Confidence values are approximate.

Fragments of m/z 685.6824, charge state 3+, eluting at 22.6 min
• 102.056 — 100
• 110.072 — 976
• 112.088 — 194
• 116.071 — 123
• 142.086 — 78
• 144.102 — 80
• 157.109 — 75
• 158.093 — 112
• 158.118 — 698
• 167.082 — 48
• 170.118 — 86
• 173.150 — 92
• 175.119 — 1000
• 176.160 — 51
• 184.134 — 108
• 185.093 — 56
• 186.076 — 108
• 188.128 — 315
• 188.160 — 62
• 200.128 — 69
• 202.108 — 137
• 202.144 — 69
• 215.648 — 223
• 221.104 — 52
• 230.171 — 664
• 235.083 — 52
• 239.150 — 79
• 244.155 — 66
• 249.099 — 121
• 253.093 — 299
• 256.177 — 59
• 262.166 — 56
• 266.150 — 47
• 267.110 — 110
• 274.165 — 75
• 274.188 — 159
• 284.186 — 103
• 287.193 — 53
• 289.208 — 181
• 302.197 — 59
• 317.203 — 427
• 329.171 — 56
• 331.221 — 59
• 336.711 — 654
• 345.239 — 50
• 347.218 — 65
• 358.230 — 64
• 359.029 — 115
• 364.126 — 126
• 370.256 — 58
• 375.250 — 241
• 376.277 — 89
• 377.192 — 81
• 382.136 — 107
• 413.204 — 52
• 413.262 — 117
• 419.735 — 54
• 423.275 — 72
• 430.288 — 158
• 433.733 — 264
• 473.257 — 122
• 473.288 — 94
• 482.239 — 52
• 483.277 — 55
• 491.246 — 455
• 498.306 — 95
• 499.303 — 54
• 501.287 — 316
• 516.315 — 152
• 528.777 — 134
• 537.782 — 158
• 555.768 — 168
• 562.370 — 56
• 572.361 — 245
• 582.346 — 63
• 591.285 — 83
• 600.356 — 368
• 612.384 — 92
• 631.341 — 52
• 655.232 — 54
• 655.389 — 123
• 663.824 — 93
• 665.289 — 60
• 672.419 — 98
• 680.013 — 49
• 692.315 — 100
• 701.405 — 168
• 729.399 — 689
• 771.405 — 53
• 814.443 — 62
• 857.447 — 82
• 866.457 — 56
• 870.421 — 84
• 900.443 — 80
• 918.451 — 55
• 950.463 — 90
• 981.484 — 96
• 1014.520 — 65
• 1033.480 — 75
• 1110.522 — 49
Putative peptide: [+229.1629]-SPSVEHDEASDLEVRR
Estimated probability: 0.99
Modified residues: a TMT 6/10/11-plex tag on the N-terminus; Elemental formula: C82[13C]4H140N25[15N]O32; Share of listed intensity explained: 68%; From protein: Smoothelin-like protein 2 (Smtnl2, Q8CI12); Neutral mass: 2054.025 Da; Residues whose order the peaks leave open: P2-S3, S10-D11, L12-E13
Ion assignments: immonium E = 102.056, immonium H = 110.072, immonium R-NH3 = 112.088, y1-H2O = 157.109, y1-NH3 = 158.093, int. PS-H2O = 167.082, y1 = 175.119, int. PS = 185.093, y3++ = 215.648, tag ion = 230.171, int. EH-H2O = 249.099, int. HD = 253.093, int. VR = 256.177, int. EH = 267.110, a1 = 289.208, b1 = 317.203, y2 = 331.221, y5++ = 336.711, int. EHD-H2O = 364.126, int. EHD = 382.136, int. PSVE = 413.204, y3-NH3 = 413.262, y3 = 430.288, b6++ = 433.733, y8++ = 473.257, a3 = 473.288, b7-H2O++ = 482.239, b3-H2O = 483.277, b7++ = 491.246, int. LEVR = 498.306, b3 = 501.287, y9-H2O++ = 528.777, y9++ = 537.782, b8++ = 555.768, a4 = 572.361, b4-H2O = 582.346, b9++ = 591.285, b4 = 600.356, y5-NH3 = 655.389, y11++ = 663.824, int. PSVEHD = 665.289, y5 = 672.419, precursor-NH3+++ = 680.013, b11++ = 692.315, a5 = 701.405, b5 = 729.399, y7-NH3 = 857.447, b6 = 866.457, b7 = 981.484, b8 = 1110.522

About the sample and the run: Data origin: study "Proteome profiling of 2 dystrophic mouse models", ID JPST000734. Source species: Mus musculus. The sample: strain: C57BL/6 background; material: tibialis anterior muscle; health: mixed: healthy and Duchenne muscular dystrophy models; multiplexed genotypes: wild type, mdx, mdx52 (3 mice each); fraction: IEF fraction 48. Digestion: trypsin. Measured on Q Exactive (HCD).